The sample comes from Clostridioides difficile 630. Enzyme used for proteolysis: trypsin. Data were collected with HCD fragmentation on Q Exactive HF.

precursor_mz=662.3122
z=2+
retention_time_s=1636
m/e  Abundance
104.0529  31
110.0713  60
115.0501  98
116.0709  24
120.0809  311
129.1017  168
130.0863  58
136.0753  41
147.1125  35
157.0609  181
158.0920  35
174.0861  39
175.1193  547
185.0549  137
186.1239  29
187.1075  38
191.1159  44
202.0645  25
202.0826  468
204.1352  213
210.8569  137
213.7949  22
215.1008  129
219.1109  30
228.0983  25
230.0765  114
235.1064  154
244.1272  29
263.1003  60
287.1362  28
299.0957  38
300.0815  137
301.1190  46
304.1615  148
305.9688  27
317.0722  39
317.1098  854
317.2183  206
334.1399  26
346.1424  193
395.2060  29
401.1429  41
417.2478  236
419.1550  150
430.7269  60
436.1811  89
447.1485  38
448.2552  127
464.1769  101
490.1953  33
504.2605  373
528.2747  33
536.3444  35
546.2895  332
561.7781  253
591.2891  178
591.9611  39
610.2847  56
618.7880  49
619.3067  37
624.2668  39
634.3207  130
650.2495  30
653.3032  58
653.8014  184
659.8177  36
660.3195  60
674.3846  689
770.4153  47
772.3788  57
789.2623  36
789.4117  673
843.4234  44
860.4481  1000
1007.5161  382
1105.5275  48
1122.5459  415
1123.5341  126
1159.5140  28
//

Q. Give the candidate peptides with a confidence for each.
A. SNDFADKEIER (prob. 0.99)

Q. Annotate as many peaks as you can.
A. immonium F (120.0809), y1-NH3 (158.0920), a2 (174.0861), y1 (175.1193), b2-NH3 (185.0549), b2 (202.0826), internal FA (219.1109), internal ND (230.0765), y2-NH3 (287.1362), b3-H2O (299.0957), b3-NH3 (300.0815), y2 (304.1615), b3 (317.1098), internal DFA (334.1399), y6++ (395.2060), y3 (417.2478), y7++ (430.7269), a4 (436.1811), b4-NH3 (447.1485), b4 (464.1769), y8++ (504.2605), y4-H2O (528.2747), y4 (546.2895), y9++ (561.7781), y10-NH3++ (610.2847), b6 (650.2495), precursor-H2O++ (653.3032), precursor-NH3++ (653.8014), y5 (674.3846), y6-NH3 (772.3788), y6 (789.4117), y7-NH3 (843.4234), y7 (860.4481), y8 (1007.5161), y9-NH3 (1105.5275), y9 (1122.5459)

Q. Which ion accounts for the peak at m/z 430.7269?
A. Assignment for m/z 430.7269: y7++, i.e. the last 7 residues (ADKEIER), charge 2+.

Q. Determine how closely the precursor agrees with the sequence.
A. The deviation from the calculated m/z of 662.3124 is -0.3 ppm.

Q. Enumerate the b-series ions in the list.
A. b2, b3, b4 and b6.

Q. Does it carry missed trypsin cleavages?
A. 1; cleavage was missed after K7.